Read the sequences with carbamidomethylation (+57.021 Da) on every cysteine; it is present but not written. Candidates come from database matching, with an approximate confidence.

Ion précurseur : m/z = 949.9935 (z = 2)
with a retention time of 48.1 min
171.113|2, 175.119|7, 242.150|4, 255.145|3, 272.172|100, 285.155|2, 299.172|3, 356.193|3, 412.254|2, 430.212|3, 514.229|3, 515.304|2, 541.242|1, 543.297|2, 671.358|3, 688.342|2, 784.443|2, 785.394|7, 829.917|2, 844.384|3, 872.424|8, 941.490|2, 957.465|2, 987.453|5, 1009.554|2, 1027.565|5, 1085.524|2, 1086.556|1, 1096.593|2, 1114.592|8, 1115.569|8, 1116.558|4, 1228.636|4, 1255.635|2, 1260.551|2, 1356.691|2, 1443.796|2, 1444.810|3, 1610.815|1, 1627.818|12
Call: LGAMGLQLKDSPPGFDPR [0.99]
PTMs: none; Theoretical neutral mass: 1897.9720 Da; Error: +0.2 ppm; Share of listed intensity explained: 84%; Backbone bonds with an ion: 12 of 17; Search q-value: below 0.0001; Source protein: DNA-directed RNA polymerase subunit alpha (rpoA, Q0RRP3); Precursor neutral mass: 1897.972 Da; Order not fixed by the main ion series: L1-G2, M4-G5, P13-D16
Fragment matches:
* 171.113 = b2
* 175.119 = y1
* 242.150 = b3
* 255.145 = y2-NH3
* 272.172 = y2
* 299.172 = GLQ internal
* 412.254 = GLQL internal
* 430.212 = b5
* 514.229 = PPGFD internal
* 515.304 = a6
* 543.297 = b6
* 671.358 = b7
* 688.342 = y6
* 784.443 = b8
* 785.394 = y7
* 872.424 = y8
* 941.490 = prec-NH3++
* 987.453 = y9
* 1009.554 = b10-H2O
* 1027.565 = b10
* 1096.593 = b11-H2O
* 1114.592 = b11
* 1228.636 = y11
* 1356.691 = y12
* 1627.818 = b16

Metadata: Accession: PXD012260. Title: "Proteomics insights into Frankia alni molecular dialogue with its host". In terms of species, the sample is from Frankia alni ACN14a. Protease used: trypsin. Mass spectrometer used: Q Exactive.